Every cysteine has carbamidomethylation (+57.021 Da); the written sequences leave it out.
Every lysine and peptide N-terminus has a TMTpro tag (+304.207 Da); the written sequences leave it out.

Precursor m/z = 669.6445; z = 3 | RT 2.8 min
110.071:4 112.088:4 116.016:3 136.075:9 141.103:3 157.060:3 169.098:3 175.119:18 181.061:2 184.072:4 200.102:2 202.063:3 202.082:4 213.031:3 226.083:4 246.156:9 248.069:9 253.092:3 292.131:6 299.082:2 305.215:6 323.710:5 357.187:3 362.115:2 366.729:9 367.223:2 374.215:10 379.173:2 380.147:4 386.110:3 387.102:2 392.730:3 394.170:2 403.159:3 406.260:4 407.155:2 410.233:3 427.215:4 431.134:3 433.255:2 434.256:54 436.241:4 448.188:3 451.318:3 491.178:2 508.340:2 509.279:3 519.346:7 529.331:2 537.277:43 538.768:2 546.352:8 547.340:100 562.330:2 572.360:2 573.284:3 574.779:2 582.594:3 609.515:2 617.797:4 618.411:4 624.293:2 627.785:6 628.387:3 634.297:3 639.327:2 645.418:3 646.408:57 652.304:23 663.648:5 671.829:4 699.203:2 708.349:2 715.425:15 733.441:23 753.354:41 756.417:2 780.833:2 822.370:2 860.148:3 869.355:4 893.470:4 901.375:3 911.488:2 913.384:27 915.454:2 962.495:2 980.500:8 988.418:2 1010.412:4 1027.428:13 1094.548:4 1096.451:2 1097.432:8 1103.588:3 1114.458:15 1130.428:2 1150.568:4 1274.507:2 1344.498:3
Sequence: ELVSCSNCTDYQAR
ID confidence: 99%
Modified residues: only the fixed ones
Chemical formula: C75[13C]7H132N22[15N]2O30S2
Error: -2.1 ppm
Cleavages seen: 13 of 13
Protein match: Serine--tRNA ligase, cytoplasmic (SARS1, P49591)
Protein's organism: Homo sapiens
Order taken from the database: none
Fragment matches: imm. R-NH3 = 112.09, imm. Y = 136.08, y(1) = 175.12, SN-H2O internal = 184.07, QA internal = 200.10, SN internal = 202.08, y(2) = 246.16, SC internal = 248.07, YQ internal = 292.13, cleaved tag = 305.22, y(3)-NH3 = 357.19, CSN internal = 362.12, y(3) = 374.22, TDY internal = 380.15, a(1) = 406.26, DYQ internal = 407.16, b(1) = 434.26, y(7)-H2O(2+) = 448.19, a(2) = 519.35, b(2)-H2O = 529.33, y(4) = 537.28, b(2) = 547.34, a(3) = 618.41, y(5)-H2O = 634.30, b(3) = 646.41, y(5) = 652.30, p-H2O(3+) = 663.65, b(4)-H2O = 715.43, b(4) = 733.44, y(6) = 753.35, b(5) = 893.47, y(7) = 913.38, b(6)-H2O = 962.50, b(6) = 980.50, y(8) = 1027.43, b(7) = 1094.55, y(9)-H2O = 1096.45, y(9)-NH3 = 1097.43, y(9) = 1114.46, y(11)-NH3 = 1344.50

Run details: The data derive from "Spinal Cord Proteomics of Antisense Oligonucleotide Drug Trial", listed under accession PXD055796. The sample was taken from Homo sapiens. Urea lysis, LysC/trypsin digestion, HLB desalting, TMT labelling with a pooled internal standard per batch, high-pH reversed-phase offline fractionation, nano C18 180-min gradient, data-dependent HCD MS/MS on Orbitrap Astral. Experimental condition: run type: fraction series; material: spinal cord tissue; extract: high-pH reversed-phase peptide fraction; fraction: 54. Digest: trypsin. Acquisition details: instrument Orbitrap Astral, fragmentation HCD.